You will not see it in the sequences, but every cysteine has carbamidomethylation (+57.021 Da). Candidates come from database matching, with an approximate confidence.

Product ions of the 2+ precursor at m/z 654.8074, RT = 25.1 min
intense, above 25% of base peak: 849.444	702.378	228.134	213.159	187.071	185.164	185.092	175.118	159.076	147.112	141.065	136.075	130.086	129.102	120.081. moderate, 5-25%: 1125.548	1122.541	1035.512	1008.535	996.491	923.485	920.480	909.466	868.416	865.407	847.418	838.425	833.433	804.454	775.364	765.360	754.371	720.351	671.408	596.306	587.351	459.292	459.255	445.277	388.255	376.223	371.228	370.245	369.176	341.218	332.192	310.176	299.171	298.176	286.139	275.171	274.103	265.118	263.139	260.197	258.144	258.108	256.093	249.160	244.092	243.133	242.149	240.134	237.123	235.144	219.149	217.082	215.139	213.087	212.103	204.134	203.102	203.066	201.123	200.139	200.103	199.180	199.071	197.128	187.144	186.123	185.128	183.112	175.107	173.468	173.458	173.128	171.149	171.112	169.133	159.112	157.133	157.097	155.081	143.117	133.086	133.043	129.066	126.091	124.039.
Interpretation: GESDAFDQAQIK
Estimated confidence: near certain
Modifications: none
Matched intensity: 29%
Bond coverage: 10 of 11
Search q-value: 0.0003
Precursor neutral mass: 1307.600 Da
Residues whose order the peaks leave open: G1-E2
Fragment matches: y1 147.112 | y1-H2O 129.102 | a2 159.076 | b2 187.071 | y1-NH3 130.086 | Imm-F 120.081 | y7 849.444 | y6 702.378 | y8 920.480 | y5 587.351 | b3 274.103 | y4 459.292 | y2 260.197 | y3 388.255 | y3-NH3 371.228 | y10 1122.541 | y9 1035.512 | b3-H2O 256.093 | y3-H2O 370.245

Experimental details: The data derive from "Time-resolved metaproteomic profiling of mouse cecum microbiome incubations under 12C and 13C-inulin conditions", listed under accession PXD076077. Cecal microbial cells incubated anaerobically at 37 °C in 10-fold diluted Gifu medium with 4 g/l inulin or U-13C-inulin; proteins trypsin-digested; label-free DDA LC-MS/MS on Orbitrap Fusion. Digestion of the proteins employed trypsin. Tandem mass spectra were obtained on Orbitrap Fusion by means of HCD fragmentation.